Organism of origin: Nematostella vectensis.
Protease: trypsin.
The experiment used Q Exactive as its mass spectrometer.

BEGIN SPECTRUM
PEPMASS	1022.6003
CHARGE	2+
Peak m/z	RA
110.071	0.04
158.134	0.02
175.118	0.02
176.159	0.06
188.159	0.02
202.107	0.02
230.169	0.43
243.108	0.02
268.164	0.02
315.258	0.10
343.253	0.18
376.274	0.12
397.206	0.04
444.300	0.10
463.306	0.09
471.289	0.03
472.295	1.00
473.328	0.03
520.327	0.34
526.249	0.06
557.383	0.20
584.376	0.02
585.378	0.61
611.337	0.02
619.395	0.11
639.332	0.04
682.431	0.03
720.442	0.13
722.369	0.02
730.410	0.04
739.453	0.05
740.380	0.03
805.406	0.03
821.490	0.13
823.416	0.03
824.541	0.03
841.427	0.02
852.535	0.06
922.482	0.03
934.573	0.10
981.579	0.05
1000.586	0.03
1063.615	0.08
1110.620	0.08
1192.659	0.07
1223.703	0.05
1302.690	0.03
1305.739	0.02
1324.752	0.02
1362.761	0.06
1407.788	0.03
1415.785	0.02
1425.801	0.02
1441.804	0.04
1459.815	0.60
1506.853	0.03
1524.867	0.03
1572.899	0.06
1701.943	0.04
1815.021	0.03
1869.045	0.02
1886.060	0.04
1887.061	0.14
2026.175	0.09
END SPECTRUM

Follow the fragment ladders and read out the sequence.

The precursor m/z of 1022.6003 at charge 2+ translates to a neutral mass of 2043.186 Da.

Series: y; read from: C-terminus; start: water plus a proton (19.018):
y1 376.274: +357.256 = K(+229.16)
y2 463.306: +87.032 = S
y3 520.327: +57.021 = G
y4 619.395: +99.068 = V
y5 720.442: +101.047 = T
y6 821.490: +101.048 = T
y7 934.573: +113.083 = L/I
y8 1063.615: +129.042 = E
y9 1192.659: +129.044 = E
y10 1305.739: +113.080 = L/I
y11 1362.761: +57.022 = G
y12 1459.815: +97.054 = P
y13 1572.899: +113.084 = L/I
y14 1701.943: +129.044 = E
From the last y ion up to MH+: 342.25 = L/I with the terminal +229.16

Here is the b series, read from the N-terminus and starting from a proton (1.007):
b1 343.253: +342.246 = L/I with the terminal +229.16
b2 472.295: +129.042 = E
b3 585.378: +113.083 = L/I
b4 682.431: +97.053 = P
b5 739.453: +57.022 = G
b6 852.535: +113.082 = L/I
b7 981.579: +129.044 = E
b8 1110.620: +129.041 = E
b9 1223.703: +113.083 = L/I
b10 1324.752: +101.049 = T
b11 1425.801: +101.049 = T
b12 1524.867: +99.066 = V
Spacing between the final b ion and MH+ minus water: 501.32 = a gap that this step does not resolve

This spectrum was matched to [TMT6plex]-LEIPGLEELTTVGSK[TMT6plex], which has a computed mass of 2043.187 Da. The masses do not tell L from I, so that choice is not read from the ladders.

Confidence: high, 99%
Peak labels:
230.169: whole tag
268.164: int IPG
315.258: a1
343.253: b1
376.274: y1
397.206: int EIPG
444.300: a2
463.306: y2
472.295: b2
520.327: y3
526.249: int PGLEE
557.383: a3
585.378: b3
619.395: y4
639.332: int PGLEEL
682.431: b4
720.442: y5
730.410: y12(2+)
739.453: b5
821.490: y6
824.541: a6
852.535: b6
934.573: y7
981.579: b7
1063.615: y8
1110.620: b8
1192.659: y9
1223.703: b9
1305.739: y10
1324.752: b10
1362.761: y11
1407.788: b11-H2O
1425.801: b11
1441.804: y12-H2O
1459.815: y12
1506.853: b12-H2O
1524.867: b12
1572.899: y13
1701.943: y14